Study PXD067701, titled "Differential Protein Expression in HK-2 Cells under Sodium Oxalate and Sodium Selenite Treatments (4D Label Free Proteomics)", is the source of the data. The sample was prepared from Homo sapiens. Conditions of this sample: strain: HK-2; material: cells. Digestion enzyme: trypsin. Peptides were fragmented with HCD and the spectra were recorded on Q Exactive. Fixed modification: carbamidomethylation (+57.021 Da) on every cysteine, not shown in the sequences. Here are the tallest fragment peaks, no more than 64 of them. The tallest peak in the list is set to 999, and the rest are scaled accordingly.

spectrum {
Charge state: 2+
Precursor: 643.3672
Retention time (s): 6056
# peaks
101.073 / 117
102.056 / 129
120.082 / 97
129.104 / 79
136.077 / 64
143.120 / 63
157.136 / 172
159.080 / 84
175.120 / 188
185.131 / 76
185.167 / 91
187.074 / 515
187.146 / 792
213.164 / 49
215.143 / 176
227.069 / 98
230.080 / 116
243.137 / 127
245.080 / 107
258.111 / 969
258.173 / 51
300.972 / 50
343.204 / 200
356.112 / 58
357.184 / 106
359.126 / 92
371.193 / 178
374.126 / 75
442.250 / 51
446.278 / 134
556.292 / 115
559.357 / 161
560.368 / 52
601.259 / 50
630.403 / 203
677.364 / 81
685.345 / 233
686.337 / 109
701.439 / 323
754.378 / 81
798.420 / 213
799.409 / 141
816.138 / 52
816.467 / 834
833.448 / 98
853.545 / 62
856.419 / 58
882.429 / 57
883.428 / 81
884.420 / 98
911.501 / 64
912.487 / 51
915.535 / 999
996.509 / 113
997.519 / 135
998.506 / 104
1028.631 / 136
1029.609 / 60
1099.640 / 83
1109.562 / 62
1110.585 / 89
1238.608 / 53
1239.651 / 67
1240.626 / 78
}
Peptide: GEAIVDAALSALR [0.99]
PTMs: none
Calculated monoisotopic mass: 1284.7038 Da
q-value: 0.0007
From protein: Protein disulfide-isomerase A6 (PDIA6, Q15084)
Species: Homo sapiens
Measured neutral mass: 1284.720 Da
Explained peaks:
immonium E: 102.06
internal AI-CO: 157.14
a2: 159.08
y1: 175.12
internal AI: 185.13
internal IV-CO: 185.17
b2: 187.07
internal IV: 213.16
b3: 258.11
a4: 343.20
internal VDAA: 357.18
b4: 371.19
y4: 446.28
y5: 559.36
y6: 630.40
y7: 701.44
y8: 816.47
y9: 915.54
b11: 998.51
y10: 1028.63
y11: 1099.64